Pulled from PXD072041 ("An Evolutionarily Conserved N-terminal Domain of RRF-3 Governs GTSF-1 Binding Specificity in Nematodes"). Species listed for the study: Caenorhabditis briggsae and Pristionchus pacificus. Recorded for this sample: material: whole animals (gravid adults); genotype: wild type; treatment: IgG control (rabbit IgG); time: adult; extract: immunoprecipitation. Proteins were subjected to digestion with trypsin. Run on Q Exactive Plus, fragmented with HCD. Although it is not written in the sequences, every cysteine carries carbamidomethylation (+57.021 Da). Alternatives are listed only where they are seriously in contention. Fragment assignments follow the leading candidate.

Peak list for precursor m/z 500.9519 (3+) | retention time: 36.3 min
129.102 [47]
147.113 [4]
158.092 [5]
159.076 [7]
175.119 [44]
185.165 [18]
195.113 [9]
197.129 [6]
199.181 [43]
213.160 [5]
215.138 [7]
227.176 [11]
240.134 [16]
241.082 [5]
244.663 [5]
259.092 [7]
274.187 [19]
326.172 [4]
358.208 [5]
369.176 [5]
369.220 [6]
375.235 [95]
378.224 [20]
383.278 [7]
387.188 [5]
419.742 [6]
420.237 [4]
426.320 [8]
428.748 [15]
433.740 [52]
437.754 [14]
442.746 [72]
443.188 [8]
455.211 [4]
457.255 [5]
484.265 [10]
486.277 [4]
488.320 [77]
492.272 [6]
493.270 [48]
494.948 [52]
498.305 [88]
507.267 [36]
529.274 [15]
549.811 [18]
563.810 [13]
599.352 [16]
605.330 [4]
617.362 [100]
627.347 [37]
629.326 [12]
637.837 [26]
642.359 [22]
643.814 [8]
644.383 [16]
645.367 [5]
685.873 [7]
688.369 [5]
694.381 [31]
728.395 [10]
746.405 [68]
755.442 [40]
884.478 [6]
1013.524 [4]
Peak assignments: 175.119 = y1+, 274.187 = y2+, 375.235 = y3+, 488.320 = y4+, 244.663 = y4++, 617.362 = y5+, 746.405 = y6+, 437.754 = y7++, 637.837 = y10++, 694.381 = y11++, 227.176 = b2+, 383.278 = b3+, 498.305 = b4+, 627.347 = b5+, 755.442 = b6+, 378.224 = b6++, 884.478 = b7+, 442.746 = b7++, 1013.524 = b8+, 507.267 = b8++, 563.810 = b9++, 158.092 = y1-NH3+, 358.208 = y3-NH3+, 599.352 = y5-H2O+, 728.395 = y6-H2O+, 428.748 = y7-H2O++, 493.270 = y8-H2O++, 629.326 = y10-NH3++, 685.873 = y11-NH3++, 369.220 = b6-H2O++, 433.740 = b7-H2O++, 605.330 = b10-H2O++, 199.181 = a2+, 494.948 = precursor-H2O+++, 197.129 = internal IT-H2O, 215.138 = internal IT, 241.082 = internal EE-H2O, 259.092 = internal EE, 369.176 = internal EKE-H2O, 387.188 = internal EKE, 529.274 = internal RDEK
Sequence: IIRDEKEEITVR
Confidence in the match: very high
Formula: C64H113N19O22
Matched intensity: 83%
Backbone bonds with an ion: 11 of 11
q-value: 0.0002
Protein match: Uncharacterized protein (WBGene00103107, A0A454XRW9)
Location: 577-588
Protein's organism: Pristionchus pacificus
Measured neutral mass: 1499.834 Da
Order not fixed by the main ion series: none